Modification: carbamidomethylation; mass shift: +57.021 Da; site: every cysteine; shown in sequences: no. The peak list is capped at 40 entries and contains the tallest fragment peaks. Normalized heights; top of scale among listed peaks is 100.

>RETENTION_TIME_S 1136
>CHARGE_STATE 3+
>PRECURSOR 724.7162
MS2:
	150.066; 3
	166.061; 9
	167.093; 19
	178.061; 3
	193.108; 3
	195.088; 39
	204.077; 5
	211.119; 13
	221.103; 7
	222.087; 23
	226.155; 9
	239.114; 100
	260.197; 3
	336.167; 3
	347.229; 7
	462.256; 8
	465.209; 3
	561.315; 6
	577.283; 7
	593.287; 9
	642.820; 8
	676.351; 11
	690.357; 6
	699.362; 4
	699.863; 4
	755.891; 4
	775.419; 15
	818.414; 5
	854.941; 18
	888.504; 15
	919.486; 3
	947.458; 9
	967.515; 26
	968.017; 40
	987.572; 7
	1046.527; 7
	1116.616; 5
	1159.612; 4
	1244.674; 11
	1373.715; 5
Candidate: THPKPTHEGAEVIVVDDSIK (prob. 99%)
Chemical formula: C95H154N26O32
Theoretical neutral mass: 2171.1222 Da
Explained intensity: 73%
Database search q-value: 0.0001
Observed mass: 2171.127 Da
Peak identities: 239.11 -> b2, 968.02 -> y18²⁺ iso1, 967.52 -> y18²⁺, 854.94 -> y16²⁺, 775.42 -> y7, 888.50 -> y8, 211.12 -> a2, 1244.67 -> y12, 676.35 -> y6, 226.16 -> internal PK, 593.29 -> b11²⁺, 462.26 -> y4, 642.82 -> b12²⁺, 347.23 -> y3, 577.28 -> y5, 221.10 -> b2-H2O, 987.57 -> y9, 690.36 -> b13-H2O²⁺, 561.32 -> b5, 1373.72 -> y13, 1116.62 -> y10, 755.89 -> y14²⁺, 699.86 -> b13²⁺ iso1, 699.36 -> b13²⁺, 465.21 -> internal PTHE, 336.17 -> b3, 260.20 -> y2

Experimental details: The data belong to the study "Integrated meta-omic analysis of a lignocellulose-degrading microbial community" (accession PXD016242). Sample conditions: organism: SEM1b microbial consortium (Ruminiclostridium thermocellum, Coprothermobacter proteolyticus, Methanothermobacter thermautotrophicus and others); material: cells from culture; medium: spruce cellulose medium; time: 23 h. Protease used: trypsin. The mass spectrometer used was Q Exactive, with HCD as the fragmentation method.